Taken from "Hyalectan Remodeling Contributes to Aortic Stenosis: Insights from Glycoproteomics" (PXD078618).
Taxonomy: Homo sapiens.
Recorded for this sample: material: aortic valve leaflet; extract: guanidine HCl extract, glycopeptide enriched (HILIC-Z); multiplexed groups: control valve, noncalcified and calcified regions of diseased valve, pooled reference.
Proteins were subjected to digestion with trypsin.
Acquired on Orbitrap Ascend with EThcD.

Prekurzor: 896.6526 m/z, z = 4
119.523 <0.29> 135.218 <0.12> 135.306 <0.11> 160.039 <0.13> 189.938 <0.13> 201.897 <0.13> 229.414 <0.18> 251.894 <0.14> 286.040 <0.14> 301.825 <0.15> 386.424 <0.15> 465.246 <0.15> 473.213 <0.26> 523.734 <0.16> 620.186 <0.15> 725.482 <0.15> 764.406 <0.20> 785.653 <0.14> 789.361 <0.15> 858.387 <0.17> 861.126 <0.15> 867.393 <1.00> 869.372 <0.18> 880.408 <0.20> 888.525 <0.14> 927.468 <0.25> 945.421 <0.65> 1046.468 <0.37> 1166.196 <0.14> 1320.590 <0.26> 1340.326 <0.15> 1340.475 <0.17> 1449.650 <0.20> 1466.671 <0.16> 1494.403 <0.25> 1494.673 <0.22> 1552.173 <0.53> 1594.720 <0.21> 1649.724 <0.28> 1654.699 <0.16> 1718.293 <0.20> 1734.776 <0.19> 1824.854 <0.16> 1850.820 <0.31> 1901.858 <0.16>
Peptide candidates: {"[TMTpro]-C[Carbamidomethyl]QPGYYGDGFQC[Carbamidomethyl]IPDSTSSLTPC[Carbamidomethyl]EQQQR": 0.90}
Elemental formula: C144[13C]7H228N40[15N]2O53S3 | Intensity explained: 47% | Backbone bonds with an ion: 8 of 27 | Precursor neutral mass: 3582.581 Da
Labelled peaks: b1 = 465.25, y7++ = 473.21, y8++ = 523.73, c4 = 764.41, y15-H2O++ = 858.39, y15++ = 867.39, c5 = 927.47, y7 = 945.42, y8 = 1046.47, b10 = 1449.65, c10 = 1466.67, z27++ = 1552.17, c11 = 1594.72, b13 = 1850.82